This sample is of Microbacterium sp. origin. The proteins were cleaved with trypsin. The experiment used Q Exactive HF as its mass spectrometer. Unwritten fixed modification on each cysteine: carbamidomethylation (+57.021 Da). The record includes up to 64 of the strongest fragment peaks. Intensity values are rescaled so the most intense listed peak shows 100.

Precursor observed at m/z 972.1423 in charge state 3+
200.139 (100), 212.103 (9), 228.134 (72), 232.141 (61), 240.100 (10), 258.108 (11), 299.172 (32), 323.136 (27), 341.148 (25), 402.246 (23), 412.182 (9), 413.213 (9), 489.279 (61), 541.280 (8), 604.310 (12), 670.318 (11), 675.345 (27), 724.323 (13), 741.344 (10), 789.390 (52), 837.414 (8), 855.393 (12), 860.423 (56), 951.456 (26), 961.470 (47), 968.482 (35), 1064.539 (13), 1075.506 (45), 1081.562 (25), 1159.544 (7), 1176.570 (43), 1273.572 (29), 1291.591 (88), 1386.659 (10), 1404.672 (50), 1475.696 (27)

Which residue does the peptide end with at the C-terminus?
Arginine (R)

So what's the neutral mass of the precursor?
In daltons, 2913.405, from (m/z − 1.00728) × 3.

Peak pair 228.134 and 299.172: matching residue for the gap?
The observed gap, 71.038, agrees with the residue mass of alanine (A), 71.037.

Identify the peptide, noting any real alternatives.
NIANQEANLIEQTALDTNTANADSGIGR [99%]

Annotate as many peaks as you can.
[(200.139, "a2"), (228.134, "b2"), (232.141, "y2"), (240.100, "internal QE-H2O"), (258.108, "internal QE"), (299.172, "b3"), (402.246, "y4"), (413.213, "b4"), (489.279, "y5"), (541.280, "b5"), (604.310, "y6"), (670.318, "b6"), (675.345, "y7"), (724.323, "b7-NH3"), (741.344, "b7"), (789.390, "y8"), (855.393, "b8"), (860.423, "y9"), (951.456, "b9-NH3"), (961.470, "y10"), (968.482, "b9"), (1064.539, "b10-NH3"), (1075.506, "y11"), (1081.562, "b10"), (1159.544, "y12-NH3"), (1176.570, "y12"), (1273.572, "y13-H2O"), (1291.591, "y13"), (1386.659, "y14-H2O"), (1404.672, "y14"), (1475.696, "y15")]

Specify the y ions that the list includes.
y2, y4, y5, y6, y7, y8, y9, y10, y11, y12, y13, y14 and y15.

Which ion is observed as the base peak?
At m/z 200.139: a2, corresponding to the first 2 residues (NI), charge 1+, minus CO.